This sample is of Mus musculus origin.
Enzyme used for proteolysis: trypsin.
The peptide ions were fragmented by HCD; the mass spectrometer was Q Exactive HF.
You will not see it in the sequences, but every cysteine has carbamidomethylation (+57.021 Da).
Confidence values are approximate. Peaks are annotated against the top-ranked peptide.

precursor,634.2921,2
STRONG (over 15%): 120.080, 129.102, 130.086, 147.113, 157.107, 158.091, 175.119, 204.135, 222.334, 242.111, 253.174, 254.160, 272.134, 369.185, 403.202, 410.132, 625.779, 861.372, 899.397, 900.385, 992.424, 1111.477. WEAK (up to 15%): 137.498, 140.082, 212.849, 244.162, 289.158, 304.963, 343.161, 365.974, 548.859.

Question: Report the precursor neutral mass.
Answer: 1266.570 Da, i.e. (m/z − 1.00728) × 2.

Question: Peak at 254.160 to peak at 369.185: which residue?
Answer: The spacing comes out at 115.025. That corresponds to aspartate (D), residue mass 115.027.

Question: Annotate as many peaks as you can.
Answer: 175.119 is y_1, 899.397 is y_8, 1111.477 is y_10, 254.160 is b_2, 369.185 is b_3, 861.372 is b_8, 992.424 is b_9, 157.107 is y_1-18, 158.091 is y_1-17, 625.779 is p-17^2+, 120.080 is imm(F)

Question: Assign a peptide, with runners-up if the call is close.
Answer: RPDGSSFNMTR
Match confidence: 99%

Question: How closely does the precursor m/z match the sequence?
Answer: Taking 634.2960 as the calculated m/z, the error equals -6.2 ppm.

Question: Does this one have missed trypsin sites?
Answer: None were missed.

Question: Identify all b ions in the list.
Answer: b2, b3, b8 and b9.

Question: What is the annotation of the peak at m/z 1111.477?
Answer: That's y_10 at m/z 1111.477, in other words the last 10 residues (PDGSSFNMTR), charge 1+.